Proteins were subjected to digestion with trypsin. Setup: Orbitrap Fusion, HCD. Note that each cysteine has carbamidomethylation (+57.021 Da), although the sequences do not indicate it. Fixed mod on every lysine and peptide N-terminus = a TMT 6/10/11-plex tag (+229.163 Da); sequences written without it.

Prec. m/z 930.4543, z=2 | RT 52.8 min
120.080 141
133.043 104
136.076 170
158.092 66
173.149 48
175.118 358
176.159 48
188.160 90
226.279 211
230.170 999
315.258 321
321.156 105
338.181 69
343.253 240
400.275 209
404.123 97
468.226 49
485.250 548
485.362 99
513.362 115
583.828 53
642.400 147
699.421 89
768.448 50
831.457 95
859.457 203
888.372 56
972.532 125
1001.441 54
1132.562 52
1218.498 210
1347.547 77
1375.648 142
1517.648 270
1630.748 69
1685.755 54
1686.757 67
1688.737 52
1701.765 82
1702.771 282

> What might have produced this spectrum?
IGLEGCLCQDFYR (99%)

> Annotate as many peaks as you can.
175.118 = y1 | 338.181 = y2 | 485.250 = y3 | 888.372 = y6 | 1001.441 = y7 | 1218.498 = y9 | 1347.547 = y10 | 1517.648 = y12 | 343.253 = b1 | 400.275 = b2 | 513.362 = b3 | 642.400 = b4 | 699.421 = b5 | 859.457 = b6 | 972.532 = b7 | 1132.562 = b8 | 1375.648 = b10 | 158.092 = y1-NH3 | 321.156 = y2-NH3 | 468.226 = y3-NH3 | 315.258 = a1 | 485.362 = a3 | 831.457 = a6 | 404.123 = CQD internal | 120.080 = imm(F) | 133.043 = imm(C(cam)) | 136.076 = imm(Y) | 230.170 = cleaved tag

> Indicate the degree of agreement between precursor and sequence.
A theoretical m/z of 930.4527 puts the error at +1.7 ppm.